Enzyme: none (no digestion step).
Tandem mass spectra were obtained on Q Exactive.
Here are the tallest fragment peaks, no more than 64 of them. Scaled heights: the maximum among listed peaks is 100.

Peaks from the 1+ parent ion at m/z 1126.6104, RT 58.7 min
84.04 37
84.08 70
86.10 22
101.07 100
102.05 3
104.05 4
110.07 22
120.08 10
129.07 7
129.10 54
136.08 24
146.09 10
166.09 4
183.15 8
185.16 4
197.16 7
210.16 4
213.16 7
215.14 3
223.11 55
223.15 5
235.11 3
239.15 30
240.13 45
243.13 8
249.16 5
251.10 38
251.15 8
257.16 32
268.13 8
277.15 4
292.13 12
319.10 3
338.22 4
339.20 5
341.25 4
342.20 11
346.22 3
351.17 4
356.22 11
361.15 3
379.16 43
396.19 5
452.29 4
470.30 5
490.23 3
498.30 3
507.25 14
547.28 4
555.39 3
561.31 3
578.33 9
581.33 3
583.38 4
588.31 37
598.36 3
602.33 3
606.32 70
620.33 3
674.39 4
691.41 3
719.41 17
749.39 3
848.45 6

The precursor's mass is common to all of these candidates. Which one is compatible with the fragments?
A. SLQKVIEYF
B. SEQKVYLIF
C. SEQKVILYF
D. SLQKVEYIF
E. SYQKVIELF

E fits best. Matched b and y fragment ions: 1 for A, 2 for B, 1 for C, 2 for D and 7 for E.

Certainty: 0.99
Peak identities: 84.04 is E-H2O immonium, 84.08 is K-NH3 immonium, 86.10 is L/I immonium, 101.07 is Q immonium, 102.05 is E immonium, 120.08 is F immonium, 136.08 is Y immonium, 166.09 is y1, 223.11 is a2, 251.10 is b2, 341.25 is internal KVI, 342.20 is internal VIE, 351.17 is a3, 379.16 is b3, 470.30 is internal KVIE, 490.23 is b4-NH3, 507.25 is b4, 578.33 is a5, 588.31 is b5-H2O, 606.32 is b5, 691.41 is a6, 719.41 is b6, 848.45 is b7